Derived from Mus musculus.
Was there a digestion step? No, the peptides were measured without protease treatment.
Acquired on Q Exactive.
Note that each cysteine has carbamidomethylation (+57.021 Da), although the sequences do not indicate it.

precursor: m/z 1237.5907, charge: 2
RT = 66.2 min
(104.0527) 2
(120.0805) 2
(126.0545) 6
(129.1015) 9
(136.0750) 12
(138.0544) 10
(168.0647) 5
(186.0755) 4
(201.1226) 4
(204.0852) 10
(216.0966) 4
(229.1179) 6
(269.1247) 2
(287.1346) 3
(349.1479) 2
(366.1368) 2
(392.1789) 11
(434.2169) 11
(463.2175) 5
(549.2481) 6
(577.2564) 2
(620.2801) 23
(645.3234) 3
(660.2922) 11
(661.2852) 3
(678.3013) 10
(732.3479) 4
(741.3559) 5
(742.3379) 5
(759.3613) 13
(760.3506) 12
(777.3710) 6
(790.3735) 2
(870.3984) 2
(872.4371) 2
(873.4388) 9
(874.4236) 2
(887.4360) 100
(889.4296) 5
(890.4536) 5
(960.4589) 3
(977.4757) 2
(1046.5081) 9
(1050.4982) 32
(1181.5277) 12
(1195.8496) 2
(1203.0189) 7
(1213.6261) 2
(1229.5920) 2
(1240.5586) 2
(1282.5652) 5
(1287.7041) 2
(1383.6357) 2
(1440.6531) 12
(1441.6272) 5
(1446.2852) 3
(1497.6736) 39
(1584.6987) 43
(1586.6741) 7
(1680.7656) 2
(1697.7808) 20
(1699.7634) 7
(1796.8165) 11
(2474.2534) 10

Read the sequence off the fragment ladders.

Precursor m/z 1237.5907 at 2+ works out to 2473.167 Da neutral mass.

y ladder from the C-terminus, baseline water + proton = 19.018:
y(n) 434.2169: +415.1991 = an unassigned stretch
y(n) 549.2481: +115.0312 = D
y(n) 620.2801: +71.0320 = A
y(n) 790.3735: +170.0934 = a gap that could be A + V, or G + L/I
y(n) 887.4360: +97.0625 = P
y(n) 1050.4982: +163.0622 = Y
y(n) 1181.5277: +131.0295 = M
y(n) 1282.5652: +101.0375 = T
y(n) 1440.6531: +158.0879 = a gap that could be A + S, or G + T
y(n) 1497.6736: +57.0205 = G
y(n) 1584.6987: +87.0251 = S
y(n) 1697.7808: +113.0821 = L/I
What remains between the final y ion and the whole peptide (MH+)? 776.39 = an unassigned stretch

Stepping through the b ions from the N-terminus, beginning from a proton (1.007):
b2 229.1179: +228.1106 = a gap that could be D + L/I, or E + V, or M + P
b3 392.1789: +163.0610 = Y
b4 463.2175: +71.0386 = A
b5 577.2564: +114.0389 = N
b6 678.3013: +101.0449 = T
b7 777.3710: +99.0697 = V
b8 890.4536: +113.0826 = L/I
b9 977.4757: +87.0221 = S

Reading, N- to C-terminus: <228.1106>YANTVLSG<158.0879>TMYP<170.0934>AD<415.1991> (unresolved stretches are given as masses). L = Leu or Ile.

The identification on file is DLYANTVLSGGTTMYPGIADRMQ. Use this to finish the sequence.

Gap 228.1106 -> DL (228.111)
Gap 158.0879 -> GT (158.069)
Gap 170.0934 -> GI (170.106)
Gap 415.1991 -> RMQ (415.200)
Total: 2473.162 Da calculated, 2473.167 Da from the precursor.

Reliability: near certain
Fragment matches: 104.0527 Imm-M, 136.0750 Imm-Y, 201.1226 a2, 216.0966 NT internal, 229.1179 b2, 269.1247 ANT-H2O internal, 287.1346 ANT internal, 349.1479 YAN internal, 392.1789 b3, 434.2169 y3, 463.2175 b4, 549.2481 y4, 577.2564 b5, 620.2801 y5, 660.2922 b6-H2O, 661.2852 b6-NH3, 678.3013 b6, 759.3613 b7-H2O, 760.3506 b7-NH3, 777.3710 b7, 790.3735 y7, 870.3984 y8-NH3, 872.4371 b8-H2O, 873.4388 b8-NH3, 887.4360 y8, 890.4536 b8, 960.4589 b9-NH3, 977.4757 b9, 1050.4982 y9, 1181.5277 y10, 1282.5652 y11, 1383.6357 y12, 1440.6531 y13, 1497.6736 y14, 1584.6987 y15, 1680.7656 y16-NH3, 1697.7808 y16